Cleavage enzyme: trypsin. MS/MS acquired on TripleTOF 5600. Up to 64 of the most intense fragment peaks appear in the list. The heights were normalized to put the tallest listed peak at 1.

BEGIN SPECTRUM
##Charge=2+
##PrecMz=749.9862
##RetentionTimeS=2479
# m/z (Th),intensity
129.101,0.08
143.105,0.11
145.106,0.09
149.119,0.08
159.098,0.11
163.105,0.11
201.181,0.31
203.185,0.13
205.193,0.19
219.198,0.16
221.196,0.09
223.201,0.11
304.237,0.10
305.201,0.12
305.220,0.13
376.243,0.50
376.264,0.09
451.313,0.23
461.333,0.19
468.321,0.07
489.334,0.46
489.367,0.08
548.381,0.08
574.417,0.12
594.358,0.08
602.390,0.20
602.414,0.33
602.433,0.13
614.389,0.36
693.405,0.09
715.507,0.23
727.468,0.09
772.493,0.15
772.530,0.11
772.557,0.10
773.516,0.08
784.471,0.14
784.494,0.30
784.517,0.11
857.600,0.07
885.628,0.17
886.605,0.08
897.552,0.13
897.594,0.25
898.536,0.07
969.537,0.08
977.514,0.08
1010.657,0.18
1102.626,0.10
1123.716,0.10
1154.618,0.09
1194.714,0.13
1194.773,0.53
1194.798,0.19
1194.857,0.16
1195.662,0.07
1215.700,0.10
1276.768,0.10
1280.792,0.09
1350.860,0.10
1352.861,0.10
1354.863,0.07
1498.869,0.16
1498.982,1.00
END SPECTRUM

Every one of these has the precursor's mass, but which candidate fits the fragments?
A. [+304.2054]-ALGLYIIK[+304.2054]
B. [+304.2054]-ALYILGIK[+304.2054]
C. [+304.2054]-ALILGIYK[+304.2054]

Candidate C, [+304.2054]-ALILGIYK[+304.2054].

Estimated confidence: 99%
Matched peaks:
  451.313 y1
  614.389 y2
  727.468 y3
  784.494 y4
  1010.657 y6
  376.243 b1
  489.334 b2
  602.414 b3
  715.507 b4
  772.530 b5
  461.333 a2
  574.417 a3
  1498.982 precursor